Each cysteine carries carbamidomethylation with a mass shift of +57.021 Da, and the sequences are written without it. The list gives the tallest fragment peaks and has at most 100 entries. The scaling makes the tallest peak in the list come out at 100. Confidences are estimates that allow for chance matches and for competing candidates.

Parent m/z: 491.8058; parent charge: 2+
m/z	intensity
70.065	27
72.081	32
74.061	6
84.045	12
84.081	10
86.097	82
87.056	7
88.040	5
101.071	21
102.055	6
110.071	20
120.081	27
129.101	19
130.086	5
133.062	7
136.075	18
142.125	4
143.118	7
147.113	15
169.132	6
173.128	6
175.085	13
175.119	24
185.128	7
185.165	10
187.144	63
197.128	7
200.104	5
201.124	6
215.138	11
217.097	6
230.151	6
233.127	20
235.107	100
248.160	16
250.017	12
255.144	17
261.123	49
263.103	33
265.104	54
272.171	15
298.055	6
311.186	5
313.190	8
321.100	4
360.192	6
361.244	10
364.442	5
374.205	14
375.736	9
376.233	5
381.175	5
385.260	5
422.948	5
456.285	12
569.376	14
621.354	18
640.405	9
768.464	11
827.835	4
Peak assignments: 175.119 y1 +R | 272.171 y2 +P | 385.260 y3 +L | 456.285 y4 +A | 569.376 y5 +L | 640.405 y6 +A | 768.464 y7 +Q | 215.138 b2 +TI | 255.144 y2-NH3 | 376.233 y7-NH3++ | 197.128 b2-H2O | 74.061 a1 | 187.144 a2 | 313.190 internal IQA | 70.065 imm. P | 84.045 imm. Q-NH3 | 86.097 imm. L/I | 101.071 imm. Q
Peptide: TIQALALPR
Match confidence: almost certain, 99%
PTMs: none | Theoretical neutral mass: 981.5971 Da | Error: -0.1 ppm | Intensity explained: 36% | Backbone bonds with an ion: 7 of 8 | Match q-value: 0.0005 | Source protein: Phosphatidylinositol polyphosphate 5-phosphatase type IV (Inpp5e, Q9JII1) | Protein positions: 445-453 | Species: Mus musculus

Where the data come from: Biological source: Mus musculus. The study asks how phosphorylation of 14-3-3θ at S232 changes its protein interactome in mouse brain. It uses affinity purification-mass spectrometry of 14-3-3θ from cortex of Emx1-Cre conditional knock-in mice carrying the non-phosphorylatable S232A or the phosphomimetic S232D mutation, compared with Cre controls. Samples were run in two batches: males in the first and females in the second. Sample conditions: material: cerebral cortex; genotype: 14-3-3θ S232A knock-in; sex: male; time: 3 months of age; extract: anti-14-3-3θ immunoprecipitation. The proteins underwent trypsin digestion. The measurements used LTQ Orbitrap Velos as the mass spectrometer and HCD for fragmentation.